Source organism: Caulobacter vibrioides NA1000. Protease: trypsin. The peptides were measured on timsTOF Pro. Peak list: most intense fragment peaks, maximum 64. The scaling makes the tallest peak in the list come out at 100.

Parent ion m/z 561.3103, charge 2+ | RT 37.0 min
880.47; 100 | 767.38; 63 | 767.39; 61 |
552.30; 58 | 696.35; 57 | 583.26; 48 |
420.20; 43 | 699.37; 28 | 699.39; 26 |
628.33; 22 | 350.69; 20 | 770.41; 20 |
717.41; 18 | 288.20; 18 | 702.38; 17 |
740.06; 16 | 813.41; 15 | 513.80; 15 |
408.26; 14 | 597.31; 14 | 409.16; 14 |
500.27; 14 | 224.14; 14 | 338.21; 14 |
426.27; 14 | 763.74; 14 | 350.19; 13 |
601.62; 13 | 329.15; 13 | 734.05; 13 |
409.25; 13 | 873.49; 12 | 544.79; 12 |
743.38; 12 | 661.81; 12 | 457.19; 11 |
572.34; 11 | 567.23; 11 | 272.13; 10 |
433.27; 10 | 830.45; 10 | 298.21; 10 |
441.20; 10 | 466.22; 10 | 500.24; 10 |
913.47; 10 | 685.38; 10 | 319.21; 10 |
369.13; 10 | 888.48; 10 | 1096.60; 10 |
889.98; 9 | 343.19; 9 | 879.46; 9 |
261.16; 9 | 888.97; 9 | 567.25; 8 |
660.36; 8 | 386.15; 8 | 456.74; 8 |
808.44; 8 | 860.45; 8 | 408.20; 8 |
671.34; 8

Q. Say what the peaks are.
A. {"880.47": "y7", "767.39": "y6", "552.30": "p-H2O 2+", "696.35": "y5", "583.26": "y4", "420.20": "y3", "408.26": "b4-H2O", "224.14": "b2-H2O", "338.21": "b3-NH3", "426.27": "b4", "272.13": "y2-NH3", "298.21": "internal ILA", "685.38": "b6-NH3", "408.20": "internal LYM"}

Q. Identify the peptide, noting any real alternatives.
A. QILALYMNR
How sure: 0.99

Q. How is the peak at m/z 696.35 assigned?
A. Identity of m/z 696.35: y5 - the last 5 residues (LYMNR), charge 1+.

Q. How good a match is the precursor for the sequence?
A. The calculated value is m/z 561.3104, and the resulting error is -0.2 ppm.